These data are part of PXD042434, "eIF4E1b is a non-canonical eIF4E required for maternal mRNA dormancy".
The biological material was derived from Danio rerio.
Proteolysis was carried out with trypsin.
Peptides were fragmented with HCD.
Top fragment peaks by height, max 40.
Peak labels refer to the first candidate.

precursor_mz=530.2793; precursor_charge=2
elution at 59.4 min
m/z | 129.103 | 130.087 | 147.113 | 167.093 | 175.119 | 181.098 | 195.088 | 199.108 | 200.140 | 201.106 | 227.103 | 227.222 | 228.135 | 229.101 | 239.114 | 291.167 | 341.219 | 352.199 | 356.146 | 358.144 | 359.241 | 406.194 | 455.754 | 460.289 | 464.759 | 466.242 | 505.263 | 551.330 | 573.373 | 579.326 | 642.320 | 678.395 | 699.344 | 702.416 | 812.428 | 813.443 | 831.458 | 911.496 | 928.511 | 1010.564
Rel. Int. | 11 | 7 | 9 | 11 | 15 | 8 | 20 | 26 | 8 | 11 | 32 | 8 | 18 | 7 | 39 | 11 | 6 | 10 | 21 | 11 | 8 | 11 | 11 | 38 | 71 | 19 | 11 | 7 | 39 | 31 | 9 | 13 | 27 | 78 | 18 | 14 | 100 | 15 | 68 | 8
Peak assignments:
ion	m/z
y1	175.119
y3	359.241
y4	460.289
y5	573.373
y6	702.416
y7	831.458
y8	928.511
y8++	464.759
b2	229.101
b3	358.144
y7-H2O	813.443
y8-H2O++	455.754
a2	201.106
internal PE-CO	199.108
internal PE	227.103
internal PEE	356.146
First choice: MPEEITALR, very strong, 99%
Mods: none
Error: +1.0 ppm
Bonds covered: 7 of 8
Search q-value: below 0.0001
Protein match: Zona pellucida protein AX 1 precursor (zpax1, A0A8M1PLH2)
Species: Danio rerio
Order not fixed by the main ion series: A7-L8